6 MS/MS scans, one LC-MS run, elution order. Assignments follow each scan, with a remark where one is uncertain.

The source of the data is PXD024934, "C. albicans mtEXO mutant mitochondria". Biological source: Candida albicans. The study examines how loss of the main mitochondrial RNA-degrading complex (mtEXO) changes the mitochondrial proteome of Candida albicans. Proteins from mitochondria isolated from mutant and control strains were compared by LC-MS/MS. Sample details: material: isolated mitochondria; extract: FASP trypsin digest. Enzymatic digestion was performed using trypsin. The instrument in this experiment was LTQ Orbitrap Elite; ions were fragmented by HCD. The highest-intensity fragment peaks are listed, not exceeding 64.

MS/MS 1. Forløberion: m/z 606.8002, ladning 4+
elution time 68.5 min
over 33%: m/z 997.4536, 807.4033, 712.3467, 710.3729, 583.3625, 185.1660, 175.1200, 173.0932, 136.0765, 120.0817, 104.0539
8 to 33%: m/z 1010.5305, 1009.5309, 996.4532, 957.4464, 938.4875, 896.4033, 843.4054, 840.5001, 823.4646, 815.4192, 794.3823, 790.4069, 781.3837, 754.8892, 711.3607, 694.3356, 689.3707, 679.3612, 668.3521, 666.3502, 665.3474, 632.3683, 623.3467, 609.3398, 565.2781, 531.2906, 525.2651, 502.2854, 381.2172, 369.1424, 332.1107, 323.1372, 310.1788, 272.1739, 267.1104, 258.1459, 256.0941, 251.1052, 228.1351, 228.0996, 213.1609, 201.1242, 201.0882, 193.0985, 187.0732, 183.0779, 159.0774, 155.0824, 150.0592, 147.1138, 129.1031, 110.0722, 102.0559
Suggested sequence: EHLANFMAMNTANHEKPTLPR picked at isotope +2
Certainty: 0.90
Chemical formula: C104H164N32O31S2
Calculated mass: 2421.1682 Da
Bond coverage: 10 of 20
Matched peaks: immonium F at 120.08, immonium M at 104.05, b6 at 712.35, y1 at 175.12, y5 at 583.36, immonium H at 110.07, y12++ at 689.37, b2 at 267.11, y14++ at 790.41, y11-H2O++ at 623.35, y13++ at 754.89, b5 at 565.28, a1 at 102.06, y7 at 840.50, b6-H2O at 694.34, y2 at 272.17

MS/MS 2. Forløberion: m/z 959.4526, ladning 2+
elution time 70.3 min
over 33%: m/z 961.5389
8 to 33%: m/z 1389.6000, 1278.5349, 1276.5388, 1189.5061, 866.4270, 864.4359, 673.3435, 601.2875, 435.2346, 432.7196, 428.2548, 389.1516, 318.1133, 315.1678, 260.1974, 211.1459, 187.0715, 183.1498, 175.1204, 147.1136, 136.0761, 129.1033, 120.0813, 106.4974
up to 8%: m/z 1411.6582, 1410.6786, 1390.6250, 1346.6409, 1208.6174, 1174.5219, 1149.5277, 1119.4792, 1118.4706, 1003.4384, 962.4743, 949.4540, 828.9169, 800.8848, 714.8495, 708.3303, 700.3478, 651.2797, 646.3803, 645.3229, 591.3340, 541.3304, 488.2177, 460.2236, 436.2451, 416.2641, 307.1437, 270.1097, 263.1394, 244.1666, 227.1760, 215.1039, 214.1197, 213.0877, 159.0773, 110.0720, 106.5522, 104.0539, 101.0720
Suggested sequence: ETSPLLSADENDNDLQR picked at isotope +1
Certainty: 0.99
Chemical formula: C77H125N23O34
Calculated mass: 1915.8759 Da
Bond coverage: 8 of 16
Matched peaks: y11 at 1276.54, y1 at 175.12, y12 at 1389.60, y10 at 1189.51, y3 at 416.26, y8 at 1003.44, b2-H2O at 213.09, y9 isotope at 1119.48, immonium Q at 101.07, y5 at 645.32, y9 at 1118.47

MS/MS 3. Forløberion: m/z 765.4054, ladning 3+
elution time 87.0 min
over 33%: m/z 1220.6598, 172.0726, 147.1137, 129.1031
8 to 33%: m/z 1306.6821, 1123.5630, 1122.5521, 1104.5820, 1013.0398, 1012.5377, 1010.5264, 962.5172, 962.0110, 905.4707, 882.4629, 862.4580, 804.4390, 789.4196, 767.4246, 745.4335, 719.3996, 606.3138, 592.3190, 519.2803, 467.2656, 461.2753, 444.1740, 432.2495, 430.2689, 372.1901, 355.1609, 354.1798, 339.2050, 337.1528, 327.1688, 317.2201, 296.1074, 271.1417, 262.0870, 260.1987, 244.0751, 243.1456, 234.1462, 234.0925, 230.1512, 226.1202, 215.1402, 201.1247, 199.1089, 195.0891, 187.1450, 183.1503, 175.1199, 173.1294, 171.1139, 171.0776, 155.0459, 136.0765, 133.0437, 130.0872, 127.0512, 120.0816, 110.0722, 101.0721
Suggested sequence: GNVTLSDGTTKPIQYISSN(+0.98)GLK
Certainty: 0.99
Chemical formula: C99H164N26O36
Calculated mass: 2293.1802 Da
Precursor error: +6.2 ppm
Bond coverage: 15 of 21
Matched peaks: b2 at 172.07, y1-H2O at 129.10, y11 at 1220.66, y1 at 147.11, y3 at 317.22, immonium Y at 136.08, y17++ at 905.47, y6 at 606.31, internal-TK at 230.15, b3 at 271.14, y19++ isotope at 1013.04, b4-H2O at 354.18, b2-NH3 at 155.05, y1-NH3 at 130.09, y4 at 432.25, internal-TL-CO at 187.15, internal-VT at 201.12, b4 at 372.19, y8 at 882.46, y18++ isotope at 962.52, internal-PIQ at 339.21, y19++ at 1012.54, internal-GL at 171.11, b4-NH3 at 355.16, internal-TL at 215.14, y15++ at 804.44, y5 at 519.28, y7 at 719.40, a3 at 243.15, y18++ at 962.01, y9 at 1010.53, internal-VT-CO at 173.13, b5-H2O at 467.27, immonium Q at 101.07, y2 at 260.20

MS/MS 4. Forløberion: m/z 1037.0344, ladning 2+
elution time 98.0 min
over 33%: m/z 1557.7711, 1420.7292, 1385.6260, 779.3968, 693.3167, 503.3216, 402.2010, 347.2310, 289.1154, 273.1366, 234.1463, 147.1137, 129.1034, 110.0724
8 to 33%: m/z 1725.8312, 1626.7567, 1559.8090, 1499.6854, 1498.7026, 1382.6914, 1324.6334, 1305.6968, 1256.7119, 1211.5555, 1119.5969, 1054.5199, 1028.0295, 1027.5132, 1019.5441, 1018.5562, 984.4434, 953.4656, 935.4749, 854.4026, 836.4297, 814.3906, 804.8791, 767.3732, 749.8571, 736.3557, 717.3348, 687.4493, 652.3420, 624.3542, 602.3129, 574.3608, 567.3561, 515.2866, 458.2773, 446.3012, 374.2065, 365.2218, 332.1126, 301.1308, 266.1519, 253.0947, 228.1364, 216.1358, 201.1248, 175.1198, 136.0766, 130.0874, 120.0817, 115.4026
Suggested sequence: SSNLLHDSVTSEDIAGVISK picked at isotope +1
Certainty: 0.99
Chemical formula: C87H146N24O34
Calculated mass: 2071.0433 Da
Bond coverage: 15 of 19
Matched peaks: immonium H at 110.07, y2 at 234.15, y3 at 347.23, b4 at 402.20, y1-H2O at 129.10, b3 at 289.12, y1 at 147.11, y15 at 1557.77, y14 at 1420.73, y15++ at 779.40, b13 at 1385.63, b13++ at 693.32, y5 at 503.32, y6 at 574.36, b7 at 767.37, y11 at 1119.60, b6 at 652.34, a4 at 374.21, y13 at 1305.70, y10 at 1018.56, y7 at 687.45, internal-HD at 253.09, b9-H2O at 935.47, b8 at 854.40, y1-NH3 at 130.09, internal-VT at 201.12, b9 at 953.47, b14 at 1498.70, y2-H2O at 216.14, b16 at 1626.76, precursor-NH3++ at 1028.03, internal-NL at 228.14, precursor-H2O++ at 1027.51, b5 at 515.29, b10 at 1054.52, b17 at 1725.83, y4 at 446.30, a6 at 624.35, internal-SED at 332.11, b16-H2O++ at 804.88, b14++ at 749.86

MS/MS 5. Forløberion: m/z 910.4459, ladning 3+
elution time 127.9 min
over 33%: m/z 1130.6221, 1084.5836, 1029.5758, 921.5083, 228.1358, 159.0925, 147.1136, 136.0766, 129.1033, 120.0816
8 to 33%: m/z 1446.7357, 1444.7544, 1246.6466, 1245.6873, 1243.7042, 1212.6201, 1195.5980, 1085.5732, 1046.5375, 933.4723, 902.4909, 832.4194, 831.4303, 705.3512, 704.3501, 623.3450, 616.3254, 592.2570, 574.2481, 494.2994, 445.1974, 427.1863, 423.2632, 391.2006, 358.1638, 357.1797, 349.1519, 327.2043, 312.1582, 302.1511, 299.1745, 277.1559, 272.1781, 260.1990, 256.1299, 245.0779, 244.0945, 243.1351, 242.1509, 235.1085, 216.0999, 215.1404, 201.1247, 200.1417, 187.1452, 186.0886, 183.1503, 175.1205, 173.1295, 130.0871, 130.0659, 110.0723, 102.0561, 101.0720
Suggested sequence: SDWENIDKANETLQYGQLEAYLK picked at isotope +1
Certainty: 0.80
Other contenders: other 0.20
Matched peaks: immonium W at 159.09, immonium Y at 136.08, y1-H2O at 129.10, y1 at 147.11, y8 at 921.51, y9 at 1084.58, immonium Q at 101.07, y1-NH3 at 130.09, y2 at 260.20, y5 at 623.35, y10-NH3 at 1195.60, y4 at 494.30, y10 at 1212.62, internal-QYG at 349.15, y3 at 423.26, internal-GQL at 299.17, immonium E at 102.06, internal-ENI at 357.18

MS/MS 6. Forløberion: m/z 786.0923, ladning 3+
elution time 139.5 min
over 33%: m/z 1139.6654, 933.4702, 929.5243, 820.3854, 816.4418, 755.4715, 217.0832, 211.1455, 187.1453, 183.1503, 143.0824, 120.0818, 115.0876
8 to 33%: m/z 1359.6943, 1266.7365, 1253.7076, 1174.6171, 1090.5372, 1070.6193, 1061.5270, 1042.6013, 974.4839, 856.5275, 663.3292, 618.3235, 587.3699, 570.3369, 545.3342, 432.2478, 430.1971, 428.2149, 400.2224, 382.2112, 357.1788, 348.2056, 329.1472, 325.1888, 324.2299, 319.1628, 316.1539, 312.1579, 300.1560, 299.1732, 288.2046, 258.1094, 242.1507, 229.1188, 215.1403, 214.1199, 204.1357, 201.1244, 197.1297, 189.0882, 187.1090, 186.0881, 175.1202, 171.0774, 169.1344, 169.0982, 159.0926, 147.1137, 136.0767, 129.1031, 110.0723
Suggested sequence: AAADVPIHWEPVDVTPLLIDGK
Certainty: 0.99
Chemical formula: C109H170N26O32
Calculated mass: 2355.2474 Da
Precursor error: +3.2 ppm
Bond coverage: 12 of 21
Termini: one end was not made by the enzyme
Matched peaks: b2 at 143.08, a2 at 115.09, y7 at 755.47, immonium H at 110.07, b3 at 214.12, b4 at 329.15, internal-DVP at 312.16, y1-H2O at 129.10, y2 at 204.14, y3 at 319.16, internal-PIHWE at 663.33, internal-DVT at 316.15, internal-PLL at 324.23, y1 at 147.11, y4 at 432.25, b10 at 1090.54, internal-AAD at 258.11, y12 at 1266.74, a5 at 400.22, y10 at 1070.62, internal-PIH at 348.21, y2-NH3 at 187.11, y5 at 545.33, internal-AADV at 357.18, immonium W at 159.09, b5 at 428.21